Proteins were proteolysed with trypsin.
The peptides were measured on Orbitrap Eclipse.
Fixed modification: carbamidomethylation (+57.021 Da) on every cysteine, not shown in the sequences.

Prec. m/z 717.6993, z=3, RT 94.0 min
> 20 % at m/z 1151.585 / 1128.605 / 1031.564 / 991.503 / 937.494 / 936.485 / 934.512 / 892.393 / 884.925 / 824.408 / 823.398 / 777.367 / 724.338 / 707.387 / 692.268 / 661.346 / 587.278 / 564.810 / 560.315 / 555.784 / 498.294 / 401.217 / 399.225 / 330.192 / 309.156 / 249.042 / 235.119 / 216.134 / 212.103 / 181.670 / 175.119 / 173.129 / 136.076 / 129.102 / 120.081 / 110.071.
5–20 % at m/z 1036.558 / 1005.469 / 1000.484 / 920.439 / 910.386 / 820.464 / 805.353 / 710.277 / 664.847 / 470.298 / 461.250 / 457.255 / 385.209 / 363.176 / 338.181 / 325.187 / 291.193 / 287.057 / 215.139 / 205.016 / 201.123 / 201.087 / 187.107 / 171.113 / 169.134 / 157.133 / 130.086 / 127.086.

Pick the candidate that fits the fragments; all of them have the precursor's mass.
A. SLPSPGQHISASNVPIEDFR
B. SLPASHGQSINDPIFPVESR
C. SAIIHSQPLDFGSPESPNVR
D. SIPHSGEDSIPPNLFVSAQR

Best fit: D
Matches (b and y ions) = 3 for A, 2 for B, 1 for C and 11 for D.

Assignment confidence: 99%
Annotated peaks:
* 110.07 = Imm-H
* 120.08 = Imm-F
* 173.13 = a_2
* 175.12 = y_1
* 201.12 = b_2
* 309.16 = int(PPN)
* 325.19 = int(PNL)
* 461.25 = y_4
* 560.32 = y_5
* 564.81 = y_10²⁺
* 707.39 = y_6
* 805.35 = b_8-H2O
* 820.46 = y_7
* 910.39 = b_9
* 934.51 = y_8
* 1005.47 = b_10-H2O
* 1031.56 = y_9
* 1128.61 = y_10
Probably co-isolated: LGLDVLVHGEPER [z=2] - b_2 171.11, b_4 399.23, y_3 401.22, b_5 498.29, y_5 587.28, y_6 724.34, y_8 936.49